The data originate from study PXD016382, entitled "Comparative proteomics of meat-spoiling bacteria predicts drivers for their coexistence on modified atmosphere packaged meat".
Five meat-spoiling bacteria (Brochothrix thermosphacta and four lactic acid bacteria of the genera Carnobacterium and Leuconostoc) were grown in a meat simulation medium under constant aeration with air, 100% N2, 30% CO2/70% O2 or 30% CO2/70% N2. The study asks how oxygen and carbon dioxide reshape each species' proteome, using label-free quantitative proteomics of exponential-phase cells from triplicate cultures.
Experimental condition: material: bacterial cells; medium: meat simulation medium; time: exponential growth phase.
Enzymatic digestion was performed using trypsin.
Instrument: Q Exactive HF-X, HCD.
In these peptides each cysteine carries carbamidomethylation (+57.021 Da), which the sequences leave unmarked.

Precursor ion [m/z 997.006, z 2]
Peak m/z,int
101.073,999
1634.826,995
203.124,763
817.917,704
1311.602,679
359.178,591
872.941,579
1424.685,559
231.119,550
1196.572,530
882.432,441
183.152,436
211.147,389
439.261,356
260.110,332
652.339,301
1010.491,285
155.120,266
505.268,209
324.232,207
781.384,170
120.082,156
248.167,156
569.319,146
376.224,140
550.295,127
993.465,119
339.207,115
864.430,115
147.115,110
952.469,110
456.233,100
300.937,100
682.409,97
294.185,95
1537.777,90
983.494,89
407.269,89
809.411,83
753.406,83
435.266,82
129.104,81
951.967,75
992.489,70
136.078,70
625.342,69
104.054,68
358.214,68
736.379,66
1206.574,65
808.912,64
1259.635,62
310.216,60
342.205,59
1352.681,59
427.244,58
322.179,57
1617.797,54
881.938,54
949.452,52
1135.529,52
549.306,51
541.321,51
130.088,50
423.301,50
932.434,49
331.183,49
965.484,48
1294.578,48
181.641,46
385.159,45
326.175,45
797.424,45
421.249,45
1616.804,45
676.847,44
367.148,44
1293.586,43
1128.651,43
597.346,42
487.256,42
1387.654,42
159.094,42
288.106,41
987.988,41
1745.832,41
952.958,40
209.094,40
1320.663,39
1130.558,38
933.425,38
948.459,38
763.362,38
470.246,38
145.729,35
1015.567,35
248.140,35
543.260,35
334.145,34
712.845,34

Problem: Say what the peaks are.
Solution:
101.073 → Imm-Q
104.054 → Imm-M
120.082 → Imm-F
129.104 → y1-H2O
130.088 → y1-NH3
147.115 → y1
159.094 → Imm-W
183.152 → internal-PI-CO
203.124 → a2
211.147 → internal-PI
231.119 → b2
260.110 → internal-MQ
324.232 → internal-PIL
331.183 → a3
339.207 → internal-QPI
342.205 → internal-ILD
358.214 → y3-H2O
359.178 → b3
376.224 → y3
439.261 → internal-PILD
456.233 → b4
470.246 → internal-MQPI
487.256 → y4-H2O
505.268 → y4
541.321 → a5
543.260 → internal-LDWQ
569.319 → b5
625.342 → internal-PILDW
652.339 → y5
682.409 → b6
712.845 → y11++
753.406 → internal-PILDWQ
781.384 → y6
808.912 → y13-H2O++
809.411 → y13-NH3++
817.917 → y13++
872.941 → y14-H2O++
882.432 → y7
987.988 → precursor-H2O++
992.489 → y8-H2O
993.465 → y8-NH3
1010.491 → y8
1196.572 → y9
1293.586 → y10-H2O
1294.578 → y10-NH3
1311.602 → y10
1424.685 → y11
1537.777 → y12
1616.804 → y13-H2O
1617.797 → y13-NH3
1634.826 → y13
1745.832 → b14

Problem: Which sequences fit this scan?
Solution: VMQPILDWQTEFEQTK
How sure: 99%

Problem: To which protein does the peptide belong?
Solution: SEC-C metal-binding domain-containing protein (RAK27_07635, A0AAW9JY25, Carnobacterium maltaromaticum), residues 12 to 27.

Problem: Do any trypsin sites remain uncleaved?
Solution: Missed sites: 0.